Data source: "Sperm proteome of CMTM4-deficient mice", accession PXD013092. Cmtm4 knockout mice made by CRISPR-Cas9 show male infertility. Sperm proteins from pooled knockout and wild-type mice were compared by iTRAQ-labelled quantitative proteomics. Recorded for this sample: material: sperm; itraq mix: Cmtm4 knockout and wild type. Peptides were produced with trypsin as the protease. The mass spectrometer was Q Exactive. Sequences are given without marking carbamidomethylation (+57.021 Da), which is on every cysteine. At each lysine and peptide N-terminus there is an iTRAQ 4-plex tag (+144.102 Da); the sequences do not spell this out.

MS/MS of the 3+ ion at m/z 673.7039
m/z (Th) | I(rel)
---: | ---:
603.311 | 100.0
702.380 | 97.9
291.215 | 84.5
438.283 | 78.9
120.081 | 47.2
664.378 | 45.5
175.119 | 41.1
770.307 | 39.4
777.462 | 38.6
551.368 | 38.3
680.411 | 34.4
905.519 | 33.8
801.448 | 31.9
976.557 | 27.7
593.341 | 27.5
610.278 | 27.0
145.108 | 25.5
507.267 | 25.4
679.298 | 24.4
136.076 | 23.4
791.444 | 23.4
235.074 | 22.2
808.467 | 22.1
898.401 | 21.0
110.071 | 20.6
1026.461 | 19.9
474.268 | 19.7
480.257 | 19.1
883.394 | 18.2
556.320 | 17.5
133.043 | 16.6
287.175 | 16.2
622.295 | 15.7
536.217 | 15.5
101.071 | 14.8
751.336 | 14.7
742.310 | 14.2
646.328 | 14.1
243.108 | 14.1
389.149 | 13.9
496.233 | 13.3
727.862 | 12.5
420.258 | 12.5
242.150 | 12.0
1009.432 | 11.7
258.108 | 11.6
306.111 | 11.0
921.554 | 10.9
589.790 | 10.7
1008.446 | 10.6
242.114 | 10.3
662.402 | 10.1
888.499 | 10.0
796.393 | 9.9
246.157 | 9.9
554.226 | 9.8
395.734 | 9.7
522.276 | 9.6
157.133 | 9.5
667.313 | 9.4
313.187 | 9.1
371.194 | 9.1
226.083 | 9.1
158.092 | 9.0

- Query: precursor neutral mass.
  2018.090 Da. Working: subtract the proton mass 1.00728 from the m/z, then multiply by 3.

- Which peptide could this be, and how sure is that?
  ESLEVVNQAQLALSFAR (99%)

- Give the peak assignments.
  101.07 (imm Q) | 120.08 (imm F) | 145.11 (whole tag) | 158.09 (y1-NH3) | 175.12 (y1) | 246.16 (y2) | 313.19 (int(VVN)) | 474.27 (b3) | 480.26 (y4) | 593.34 (y5) | 603.31 (b4) | 664.38 (y6) | 702.38 (b5) | 777.46 (y7) | 801.45 (b6) | 888.50 (y8-NH3) | 905.52 (y8) | 976.56 (y9)

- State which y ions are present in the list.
  y1, y2, y4, y5, y6, y7, y8 and y9.

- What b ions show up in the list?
  b3, b4, b5 and b6.

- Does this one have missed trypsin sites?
  None were missed.

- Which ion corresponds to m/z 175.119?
  m/z 175.119 is assigned as y1, that is, the last residue (R), charge 1+.